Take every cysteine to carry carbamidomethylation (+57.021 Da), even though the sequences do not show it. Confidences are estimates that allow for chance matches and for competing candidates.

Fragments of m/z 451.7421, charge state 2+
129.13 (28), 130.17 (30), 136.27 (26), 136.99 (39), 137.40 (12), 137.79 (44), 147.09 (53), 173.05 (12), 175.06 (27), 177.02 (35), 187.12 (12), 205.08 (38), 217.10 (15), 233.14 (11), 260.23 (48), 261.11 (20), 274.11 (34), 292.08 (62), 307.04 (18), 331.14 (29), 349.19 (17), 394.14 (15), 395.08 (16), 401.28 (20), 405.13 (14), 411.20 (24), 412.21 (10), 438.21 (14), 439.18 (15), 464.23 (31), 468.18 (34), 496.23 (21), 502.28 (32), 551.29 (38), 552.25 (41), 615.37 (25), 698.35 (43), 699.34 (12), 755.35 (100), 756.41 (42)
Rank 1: FGFSGFIK
Estimated probability: 0.99
Calculated mass: 901.4698 Da
Mass error: -0.2 ppm
Matched intensity: 44%
Bonds covered: 7 of 7
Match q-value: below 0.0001
Protein match: Methyltransferase type 11 (Tery_2173, Q113B9)
Position in protein: 274-281
Neutral mass: 901.470 Da
Matched peaks: y1-H2O (129.13), y1 (147.09), a2 (177.02), b2-H2O (187.12), b2 (205.08), y4^2 (233.14), y2 (260.23), a4 (411.20), b4 (439.18), y4 (464.23), b5 (496.23), y5 (551.29), y6 (698.35), y6 iso1 (699.34), y7 (755.35)

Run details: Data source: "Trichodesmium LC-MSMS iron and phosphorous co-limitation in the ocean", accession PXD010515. Sampled organism(s): Trichodesmium erythraeum IMS101. The peptides result from digestion with trypsin. MS used: Orbitrap Fusion. The fragment scans are low resolution (about ±0.5 m/z).